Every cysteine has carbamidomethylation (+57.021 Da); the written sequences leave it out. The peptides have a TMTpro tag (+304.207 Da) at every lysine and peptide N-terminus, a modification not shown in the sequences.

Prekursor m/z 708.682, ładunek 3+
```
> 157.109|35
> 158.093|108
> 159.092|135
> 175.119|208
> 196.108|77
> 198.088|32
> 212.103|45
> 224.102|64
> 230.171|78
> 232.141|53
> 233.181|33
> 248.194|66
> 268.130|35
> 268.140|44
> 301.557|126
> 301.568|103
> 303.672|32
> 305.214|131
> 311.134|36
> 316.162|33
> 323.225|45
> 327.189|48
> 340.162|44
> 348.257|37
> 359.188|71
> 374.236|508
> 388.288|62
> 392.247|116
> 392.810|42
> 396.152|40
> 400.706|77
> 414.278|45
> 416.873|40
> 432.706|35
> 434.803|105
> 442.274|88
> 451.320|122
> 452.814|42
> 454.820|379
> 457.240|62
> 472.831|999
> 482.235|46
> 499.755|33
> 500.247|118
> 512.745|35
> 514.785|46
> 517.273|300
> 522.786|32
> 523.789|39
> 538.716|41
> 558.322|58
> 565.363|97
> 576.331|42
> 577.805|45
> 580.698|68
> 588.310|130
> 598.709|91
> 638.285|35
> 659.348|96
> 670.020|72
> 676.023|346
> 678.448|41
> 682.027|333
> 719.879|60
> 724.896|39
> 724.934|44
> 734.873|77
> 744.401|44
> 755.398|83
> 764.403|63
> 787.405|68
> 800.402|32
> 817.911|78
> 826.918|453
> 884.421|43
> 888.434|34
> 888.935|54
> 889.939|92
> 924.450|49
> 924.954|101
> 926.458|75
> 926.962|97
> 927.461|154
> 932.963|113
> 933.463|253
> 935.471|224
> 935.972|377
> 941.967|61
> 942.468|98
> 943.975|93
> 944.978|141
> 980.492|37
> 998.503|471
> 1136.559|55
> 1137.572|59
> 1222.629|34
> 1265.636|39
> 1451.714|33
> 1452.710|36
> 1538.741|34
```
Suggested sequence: S[Phospho]PSWQRPNQAAPSTGR
Confidence: 90%
Runners-up: SPS[Phospho]WQRPNQAAPSTGR [5%]
Modified residues: phosphorylation on S1
Elemental formula: C81[13C]7H140N27[15N]2O30P
Bonds covered: 10 of 15
Observed mass: 2123.024 Da
Fragment ions under the best match: y10 = 998.503; y15^2 = 826.918; parent-H3PO4^3 = 676.023; y5 = 517.273; y1 = 175.119; imm(W) = 159.092; tag ion = 305.214; y6 = 588.310; y5-NH3 = 500.247; y1-NH3 = 158.093; y7 = 659.348; b11-H3PO4^2 = 755.398; y15-H2O^2 = 817.911; y13^2 = 734.873; y8 = 787.405; b10-H3PO4^2 = 719.879; y11-NH3 = 1137.572; b3-H3PO4 = 558.322; y2 = 232.141; internal PNQAA = 482.235; b6-H3PO4^2 = 514.785; y11^2 = 577.805; b4-H3PO4 = 744.401; internal PNQ = 340.162; y9-NH3 = 884.421; y12-NH3 = 1265.636; y10-H2O = 980.492; y13-NH3 M+1 = 1452.710; b3-H2O = 638.285; y1-H2O = 157.109; y14-NH3 = 1538.741; y3-NH3 = 316.162; y10^2 = 499.755; y13-NH3 = 1451.714

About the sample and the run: Sample source (organism): Mus musculus. Sample conditions: material: brain. Peptides were generated by digestion with trypsin. Acquisition details: instrument Q Exactive HF, fragmentation HCD.